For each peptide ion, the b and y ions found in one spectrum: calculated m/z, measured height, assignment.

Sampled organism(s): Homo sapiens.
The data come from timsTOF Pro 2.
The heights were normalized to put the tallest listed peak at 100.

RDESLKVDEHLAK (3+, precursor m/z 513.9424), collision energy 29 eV
331.234	50	y3
401.178	72	b3
406.219	65	y7^2
414.732	67	b7^2
468.293	37	y4
470.267	63	y8^2
472.246	65	b8^2
488.210	52	b4
597.336	54	y5
601.294	44	b5
605.297	56	b10^2
661.839	70	b11^2
697.357	79	b12^2
712.362	59	y6
729.389	49	b6
811.431	100	y7
939.526	7	y8
943.484	47	b8
1209.586	46	b10

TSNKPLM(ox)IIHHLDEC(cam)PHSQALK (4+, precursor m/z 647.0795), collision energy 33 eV
303.130	38	b3
394.702	95	b7^2
431.225	27	b4
459.293	57	y4
528.278	34	b5
535.258	51	y9^2
546.325	35	y5
641.362	31	b6
644.845	58	b11^2
649.314	86	y11^2
683.383	5	y6
717.843	100	y12^2
780.436	50	y7
786.373	69	y13^2
788.397	28	b7
823.422	57	b14^2
842.915	33	y14^2
899.457	36	y15^2
901.481	27	b8
940.467	23	y8
951.964	5	b16^2
972.975	70	y16^2
1014.565	46	b9
1029.517	47	y17^2
1069.510	33	y9
1078.043	51	y18^2
1151.624	11	b10
1184.536	37	y10
1297.620	26	y11
1434.679	22	y12

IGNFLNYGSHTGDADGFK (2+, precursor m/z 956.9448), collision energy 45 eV
285.156	71	b3
351.203	100	y3
432.224	74	b4
537.267	67	y5
652.294	87	y6
659.351	79	b6
709.315	80	y7
879.436	32	b8
947.422	63	y9
966.468	27	b9
1091.475	51	y11
1254.539	66	y12
1368.582	63	y13
1481.666	54	y14

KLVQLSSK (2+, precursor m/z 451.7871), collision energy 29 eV
321.177	70	y3
434.261	100	y4
562.320	53	y5
582.397	42	b5
661.388	47	y6
669.429	43	b6
756.461	40	b7
774.472	30	y7

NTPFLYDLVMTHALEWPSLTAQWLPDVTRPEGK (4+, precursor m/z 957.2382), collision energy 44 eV
216.098	73	b2
313.151	55	b3
393.727	47	y7^2
460.219	56	b4
499.767	43	y9^2
556.309	48	y10^2
573.303	19	b5
586.331	45	y5
649.349	26	y11^2
687.378	37	y6
736.366	20	b6
786.447	30	y7
799.420	39	y14^2
873.432	72	b15^2
899.478	50	y16^2
901.474	15	y8
948.005	15	y17^2
998.527	100	y9
1041.044	50	y18^2
1111.611	24	y10
1162.108	39	y20^2
1194.586	27	b10
1197.626	42	y21^2
1297.690	15	y11
1382.200	35	y24^2
1496.786	19	y13

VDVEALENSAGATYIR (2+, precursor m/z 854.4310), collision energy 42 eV
288.203	42	y2
314.171	36	b3
443.214	47	b4
451.266	32	y3
514.251	41	b5
552.314	41	y4
623.351	38	y5
627.335	46	b6
680.373	55	y6
751.410	50	y7
756.377	100	b7
838.442	40	y8
870.420	42	b8
952.485	55	y9
957.452	27	b9
1028.490	36	b10
1081.527	40	y10
1156.548	5	b12
1194.611	28	y11
1265.648	35	y12
1394.691	5	y13